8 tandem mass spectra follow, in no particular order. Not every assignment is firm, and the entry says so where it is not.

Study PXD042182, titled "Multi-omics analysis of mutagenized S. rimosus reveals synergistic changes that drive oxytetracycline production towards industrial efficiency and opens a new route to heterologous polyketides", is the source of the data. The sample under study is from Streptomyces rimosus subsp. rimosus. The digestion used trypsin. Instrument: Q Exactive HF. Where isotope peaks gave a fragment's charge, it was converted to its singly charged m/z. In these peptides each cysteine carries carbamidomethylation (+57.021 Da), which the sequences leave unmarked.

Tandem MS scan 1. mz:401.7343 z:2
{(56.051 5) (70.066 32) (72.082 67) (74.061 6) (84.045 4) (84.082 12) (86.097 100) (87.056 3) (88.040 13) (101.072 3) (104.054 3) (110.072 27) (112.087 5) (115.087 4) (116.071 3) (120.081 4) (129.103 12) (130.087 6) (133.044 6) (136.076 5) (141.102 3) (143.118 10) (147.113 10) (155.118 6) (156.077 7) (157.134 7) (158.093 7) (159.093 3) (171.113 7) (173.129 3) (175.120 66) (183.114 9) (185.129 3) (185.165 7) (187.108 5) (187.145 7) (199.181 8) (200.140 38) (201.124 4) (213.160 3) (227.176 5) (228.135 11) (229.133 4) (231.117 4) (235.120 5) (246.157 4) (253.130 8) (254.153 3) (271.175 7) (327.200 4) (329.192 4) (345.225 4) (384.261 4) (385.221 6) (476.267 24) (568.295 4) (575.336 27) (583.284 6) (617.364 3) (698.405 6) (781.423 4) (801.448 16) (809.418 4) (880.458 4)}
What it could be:
1. NLVMVAR - 0.75
2. something else - 0.25
Labelled peaks:
| m/z | ion |
|---|---|
| 175.120 | y1 |
| 246.157 | y2 |
| 345.225 | y3 |
| 476.267 | y4 |
| 575.336 | y5 |
| 228.135 | b2 |
| 327.200 | b3 |
| 158.093 | y1-NH3 |
| 229.133 | y2-NH3 |
| 87.056 | a1 |
| 200.140 | a2 |
| 143.118 | internal VA-CO |
| 171.113 | internal VA |
| 185.165 | internal LV-CO |
| 213.160 | internal LV |
| 231.117 | internal VM |
| 72.082 | Imm-V |
| 86.097 | Imm-L/I |
| 104.054 | Imm-M |
| 112.087 | Imm-R-NH3 |

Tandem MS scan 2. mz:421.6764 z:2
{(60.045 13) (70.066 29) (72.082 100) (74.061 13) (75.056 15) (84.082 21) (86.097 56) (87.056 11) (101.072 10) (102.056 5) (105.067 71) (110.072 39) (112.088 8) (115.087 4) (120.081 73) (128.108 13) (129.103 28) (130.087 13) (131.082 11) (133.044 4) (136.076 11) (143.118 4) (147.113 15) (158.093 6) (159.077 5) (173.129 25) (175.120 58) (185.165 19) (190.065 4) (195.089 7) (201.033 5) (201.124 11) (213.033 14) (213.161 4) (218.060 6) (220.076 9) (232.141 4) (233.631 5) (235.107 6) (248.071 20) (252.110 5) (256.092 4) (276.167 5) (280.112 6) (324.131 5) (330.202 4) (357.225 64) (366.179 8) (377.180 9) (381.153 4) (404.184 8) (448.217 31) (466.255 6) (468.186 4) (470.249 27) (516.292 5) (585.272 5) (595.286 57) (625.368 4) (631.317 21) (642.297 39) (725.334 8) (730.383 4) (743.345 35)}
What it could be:
1. SCFASDR - 0.60
2. something else - 0.40
Labelled peaks:
| m/z | ion |
|---|---|
| 175.120 | y1 |
| 377.180 | y3 |
| 448.217 | y4 |
| 595.286 | y5 |
| 248.071 | b2 |
| 158.093 | y1-NH3 |
| 60.045 | a1 |
| 220.076 | a2 |
| 112.088 | Imm-R-NH3 |
| 120.081 | Imm-F |
| 133.044 | Imm-C(cam) |

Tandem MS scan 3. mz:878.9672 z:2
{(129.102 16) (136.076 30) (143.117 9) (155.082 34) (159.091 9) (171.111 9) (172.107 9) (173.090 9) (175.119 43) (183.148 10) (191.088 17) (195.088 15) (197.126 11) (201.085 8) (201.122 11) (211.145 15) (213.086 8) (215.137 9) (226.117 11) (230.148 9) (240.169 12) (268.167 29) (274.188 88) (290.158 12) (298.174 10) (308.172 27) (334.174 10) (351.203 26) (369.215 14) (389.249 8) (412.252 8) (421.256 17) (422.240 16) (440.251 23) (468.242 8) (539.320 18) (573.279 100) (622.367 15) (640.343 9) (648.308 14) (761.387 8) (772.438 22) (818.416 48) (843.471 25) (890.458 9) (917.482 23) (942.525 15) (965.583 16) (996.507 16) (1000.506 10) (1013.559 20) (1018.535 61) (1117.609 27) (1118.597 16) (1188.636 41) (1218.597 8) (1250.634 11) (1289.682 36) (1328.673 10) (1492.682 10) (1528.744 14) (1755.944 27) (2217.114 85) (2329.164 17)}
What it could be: no peptide assigned

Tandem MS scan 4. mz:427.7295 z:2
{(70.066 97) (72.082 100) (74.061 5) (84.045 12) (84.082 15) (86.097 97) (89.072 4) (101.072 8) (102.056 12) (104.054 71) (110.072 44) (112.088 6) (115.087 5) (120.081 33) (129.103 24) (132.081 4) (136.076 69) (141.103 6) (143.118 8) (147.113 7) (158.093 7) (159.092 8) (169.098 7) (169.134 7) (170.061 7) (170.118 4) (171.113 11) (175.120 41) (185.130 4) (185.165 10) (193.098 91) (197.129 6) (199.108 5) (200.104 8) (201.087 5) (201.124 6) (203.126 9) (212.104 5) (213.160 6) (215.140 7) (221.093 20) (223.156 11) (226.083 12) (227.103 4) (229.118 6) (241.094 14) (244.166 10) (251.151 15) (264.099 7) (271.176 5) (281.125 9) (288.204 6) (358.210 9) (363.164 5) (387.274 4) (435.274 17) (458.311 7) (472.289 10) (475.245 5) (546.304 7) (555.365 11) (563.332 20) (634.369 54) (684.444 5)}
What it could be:
1. GYAQFLR - 0.85
2. something else - 0.15
Mods: none
Formula: C40H59N11O10
Error: -0.2 ppm
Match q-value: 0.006
Labelled peaks:
| m/z | ion |
|---|---|
| 175.120 | y1 |
| 288.204 | y2 |
| 435.274 | y3 |
| 563.332 | y4 |
| 634.369 | y5 |
| 221.093 | b2 |
| 158.093 | y1-NH3 |
| 271.176 | y2-NH3 |
| 546.304 | y4-NH3 |
| 193.098 | a2 |
| 200.104 | internal AQ |
| 84.045 | Imm-Q-NH3 |
| 86.097 | Imm-L/I |
| 101.072 | Imm-Q |
| 112.088 | Imm-R-NH3 |
| 120.081 | Imm-F |
| 136.076 | Imm-Y |

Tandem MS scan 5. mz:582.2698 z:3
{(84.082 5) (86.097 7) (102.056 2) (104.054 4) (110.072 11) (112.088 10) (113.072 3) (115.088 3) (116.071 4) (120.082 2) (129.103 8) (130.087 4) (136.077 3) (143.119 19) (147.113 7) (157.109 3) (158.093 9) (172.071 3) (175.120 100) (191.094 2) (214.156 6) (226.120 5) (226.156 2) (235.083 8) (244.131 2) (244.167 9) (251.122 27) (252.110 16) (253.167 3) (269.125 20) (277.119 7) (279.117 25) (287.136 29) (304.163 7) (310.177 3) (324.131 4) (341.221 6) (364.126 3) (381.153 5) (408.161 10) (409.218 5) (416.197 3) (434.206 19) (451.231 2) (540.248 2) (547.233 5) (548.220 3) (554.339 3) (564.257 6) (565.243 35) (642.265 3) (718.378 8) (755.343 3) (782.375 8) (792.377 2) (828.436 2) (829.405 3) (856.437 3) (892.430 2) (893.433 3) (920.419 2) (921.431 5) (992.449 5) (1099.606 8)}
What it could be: none found

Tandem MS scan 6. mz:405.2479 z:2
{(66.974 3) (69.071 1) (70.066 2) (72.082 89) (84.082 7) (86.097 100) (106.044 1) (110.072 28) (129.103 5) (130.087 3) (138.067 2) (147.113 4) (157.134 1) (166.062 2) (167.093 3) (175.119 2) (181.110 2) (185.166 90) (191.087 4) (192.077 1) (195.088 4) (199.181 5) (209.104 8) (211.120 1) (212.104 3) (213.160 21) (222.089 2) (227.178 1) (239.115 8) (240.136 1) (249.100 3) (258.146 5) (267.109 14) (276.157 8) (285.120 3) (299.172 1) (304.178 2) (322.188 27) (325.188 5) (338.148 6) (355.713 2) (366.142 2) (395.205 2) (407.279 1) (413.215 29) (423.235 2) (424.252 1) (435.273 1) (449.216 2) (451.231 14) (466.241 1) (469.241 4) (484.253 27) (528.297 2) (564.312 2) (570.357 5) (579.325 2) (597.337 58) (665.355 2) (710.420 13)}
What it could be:
1. VIIAHEK - 0.95
Mods: none
Formula: C37H64N10O10
Error: +0.7 ppm
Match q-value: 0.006
Labelled peaks:
| m/z | ion |
|---|---|
| 147.113 | y1 |
| 276.157 | y2 |
| 413.215 | y3 |
| 484.253 | y4 |
| 597.337 | y5 |
| 299.172 | y5 2+ |
| 710.420 | y6 |
| 355.713 | y6 2+ |
| 213.160 | b2 |
| 129.103 | y1-H2O |
| 130.087 | y1-NH3 |
| 258.146 | y2-H2O |
| 395.205 | y3-H2O |
| 466.241 | y4-H2O |
| 579.325 | y5-H2O |
| 185.166 | a2 |
| 181.110 | internal AH-CO |
| 199.181 | internal II-CO |
| 209.104 | internal AH |
| 227.178 | internal II |
| 239.115 | internal HE-CO |
| 249.100 | internal HE-H2O |
| 267.109 | internal HE |
| 322.188 | internal IAH |
| 338.148 | internal AHE |
| 435.273 | internal IIAH |
| 451.231 | internal IAHE |
| 72.082 | Imm-V |
| 84.082 | Imm-K-NH3 |
| 86.097 | Imm-L/I |
| 110.072 | Imm-H |

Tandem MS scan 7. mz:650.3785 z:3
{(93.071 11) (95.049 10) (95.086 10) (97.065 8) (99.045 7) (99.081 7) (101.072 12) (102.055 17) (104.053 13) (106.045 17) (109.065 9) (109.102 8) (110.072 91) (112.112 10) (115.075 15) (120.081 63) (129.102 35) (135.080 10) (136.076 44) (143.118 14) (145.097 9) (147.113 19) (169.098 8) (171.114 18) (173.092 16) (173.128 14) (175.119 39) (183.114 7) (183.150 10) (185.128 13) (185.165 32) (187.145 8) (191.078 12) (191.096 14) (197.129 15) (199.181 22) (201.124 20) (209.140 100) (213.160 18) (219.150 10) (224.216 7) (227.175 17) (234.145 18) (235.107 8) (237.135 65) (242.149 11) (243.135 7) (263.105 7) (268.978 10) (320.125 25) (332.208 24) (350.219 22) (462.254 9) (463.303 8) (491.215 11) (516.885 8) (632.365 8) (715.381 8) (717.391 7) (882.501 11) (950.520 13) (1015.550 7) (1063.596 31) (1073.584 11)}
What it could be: unidentified

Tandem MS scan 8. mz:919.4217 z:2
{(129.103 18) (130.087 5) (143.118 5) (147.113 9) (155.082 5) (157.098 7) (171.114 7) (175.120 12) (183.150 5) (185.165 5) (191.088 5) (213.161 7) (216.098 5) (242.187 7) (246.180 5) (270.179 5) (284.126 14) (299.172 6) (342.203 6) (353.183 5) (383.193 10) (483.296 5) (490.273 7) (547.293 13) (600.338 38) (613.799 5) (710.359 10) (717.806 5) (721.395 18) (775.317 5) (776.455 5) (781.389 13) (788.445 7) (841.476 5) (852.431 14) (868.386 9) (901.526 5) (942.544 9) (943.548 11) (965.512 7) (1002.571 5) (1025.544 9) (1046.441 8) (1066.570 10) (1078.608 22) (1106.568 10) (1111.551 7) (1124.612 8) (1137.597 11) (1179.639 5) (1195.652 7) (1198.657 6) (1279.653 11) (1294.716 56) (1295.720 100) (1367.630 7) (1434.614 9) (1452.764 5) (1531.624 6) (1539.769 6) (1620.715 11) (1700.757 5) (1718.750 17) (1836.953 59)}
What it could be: not identified